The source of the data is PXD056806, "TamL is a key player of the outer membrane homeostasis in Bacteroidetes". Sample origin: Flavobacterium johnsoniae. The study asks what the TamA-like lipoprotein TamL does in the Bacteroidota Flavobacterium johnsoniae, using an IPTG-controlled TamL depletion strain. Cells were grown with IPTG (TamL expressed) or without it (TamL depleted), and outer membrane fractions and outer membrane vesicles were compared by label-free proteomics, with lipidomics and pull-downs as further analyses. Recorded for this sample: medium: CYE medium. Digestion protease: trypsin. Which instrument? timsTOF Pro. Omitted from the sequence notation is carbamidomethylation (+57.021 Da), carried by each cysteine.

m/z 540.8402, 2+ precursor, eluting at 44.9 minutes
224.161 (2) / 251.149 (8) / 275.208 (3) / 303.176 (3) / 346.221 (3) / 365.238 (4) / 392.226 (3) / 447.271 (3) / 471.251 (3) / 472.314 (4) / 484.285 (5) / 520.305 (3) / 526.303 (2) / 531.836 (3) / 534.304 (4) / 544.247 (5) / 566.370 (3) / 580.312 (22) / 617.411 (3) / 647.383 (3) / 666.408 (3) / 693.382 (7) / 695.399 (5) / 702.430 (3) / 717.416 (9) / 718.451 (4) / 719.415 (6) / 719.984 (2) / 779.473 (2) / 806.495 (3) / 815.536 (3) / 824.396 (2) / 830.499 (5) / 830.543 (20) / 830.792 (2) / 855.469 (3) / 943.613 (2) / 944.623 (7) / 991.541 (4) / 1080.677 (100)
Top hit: HLITDILKK
P(correct): 0.99
Elemental formula: C50H89N13O13
Theoretical neutral mass: 1079.6703 Da
Error: -4.1 ppm
Intensity explained: 62%
Cleavages seen: 5 of 8
From protein: beta-glucosidase (SAMN05444388_101370, A0A1M5GE14)
Location: 285-293
Species: Flavobacterium johnsoniae
Observed mass: 1079.666 Da
Fragment matches: 251.149 = b2; 275.208 = y2; 346.221 = b3-H2O; 447.271 = b4-H2O; 472.314 = y8²⁺; 531.836 = prec-H2O²⁺; 580.312 = b5; 693.382 = b6; 830.543 = y7; 943.613 = y8; 1080.677 = prec